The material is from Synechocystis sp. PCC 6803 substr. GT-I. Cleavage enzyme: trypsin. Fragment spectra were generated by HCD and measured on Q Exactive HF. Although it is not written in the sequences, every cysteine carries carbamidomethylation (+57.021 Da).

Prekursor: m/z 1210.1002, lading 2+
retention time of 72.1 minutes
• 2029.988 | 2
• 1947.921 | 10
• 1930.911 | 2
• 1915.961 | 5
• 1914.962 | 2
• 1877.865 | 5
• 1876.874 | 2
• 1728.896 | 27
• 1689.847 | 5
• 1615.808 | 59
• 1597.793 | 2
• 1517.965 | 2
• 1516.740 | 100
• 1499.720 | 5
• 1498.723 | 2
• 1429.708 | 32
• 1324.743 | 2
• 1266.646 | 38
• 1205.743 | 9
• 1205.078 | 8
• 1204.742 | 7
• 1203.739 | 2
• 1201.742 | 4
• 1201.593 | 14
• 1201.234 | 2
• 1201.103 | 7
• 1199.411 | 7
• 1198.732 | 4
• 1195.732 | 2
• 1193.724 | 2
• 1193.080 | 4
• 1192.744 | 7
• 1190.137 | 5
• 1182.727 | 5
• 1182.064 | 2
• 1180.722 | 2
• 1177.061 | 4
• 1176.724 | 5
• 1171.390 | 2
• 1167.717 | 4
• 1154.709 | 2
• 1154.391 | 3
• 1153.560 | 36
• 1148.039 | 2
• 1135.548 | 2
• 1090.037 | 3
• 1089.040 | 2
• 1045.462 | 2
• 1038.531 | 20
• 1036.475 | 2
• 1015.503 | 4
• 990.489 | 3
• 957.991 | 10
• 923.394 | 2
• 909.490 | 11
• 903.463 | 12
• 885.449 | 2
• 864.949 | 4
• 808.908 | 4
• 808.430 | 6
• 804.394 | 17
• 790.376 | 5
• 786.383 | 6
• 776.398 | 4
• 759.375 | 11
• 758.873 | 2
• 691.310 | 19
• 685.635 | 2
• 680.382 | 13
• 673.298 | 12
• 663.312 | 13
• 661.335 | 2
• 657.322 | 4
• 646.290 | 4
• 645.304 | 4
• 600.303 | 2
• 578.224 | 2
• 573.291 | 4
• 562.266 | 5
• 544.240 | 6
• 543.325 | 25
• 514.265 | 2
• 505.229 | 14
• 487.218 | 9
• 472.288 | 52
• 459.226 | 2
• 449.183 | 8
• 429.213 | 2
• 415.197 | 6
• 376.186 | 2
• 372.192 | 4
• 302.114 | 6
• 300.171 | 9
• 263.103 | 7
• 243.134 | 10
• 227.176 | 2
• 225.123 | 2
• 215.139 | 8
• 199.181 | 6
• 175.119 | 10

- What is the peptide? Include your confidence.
  ELFDWLVSYIDETQHAPSIR, very strong

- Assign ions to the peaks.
  y13	1516.74
y14	1615.81
y4	472.29
b10	1266.65
b9	1153.56
y12	1429.71
y15	1728.90
y5	543.33
y9	1038.53
b5	691.31
b6	804.39
precursor-NH3++	1201.59
b4	505.23
y6	680.38
a5	663.31
b5-H2O	673.30
b7	903.46
y8	909.49
b2	243.13
y1	175.12
y16++	957.99
b16	1947.92
b4-H2O	487.22
int. WL	300.17
int. FDW	449.18
a2	215.14
precursor-H2O++	1201.10
int. FD	263.10
b6-H2O	786.38
int. DW	302.11
int. DWL	415.20
int. LFDW	562.27
y16 isotope	1915.96
y13-NH3	1499.72
y15++	864.95
a6	776.40
y17++	1015.50
b3-H2O	372.19
b8	990.49
b9-H2O	1135.55
y18++	1089.04
int. LFD	376.19
y16	1914.96
y14-H2O	1597.79
b15	1876.87
b7-H2O	885.45
y13++	758.87
int. DWLV	514.27
y13-H2O	1498.72
y17	2029.99
b2-H2O	225.12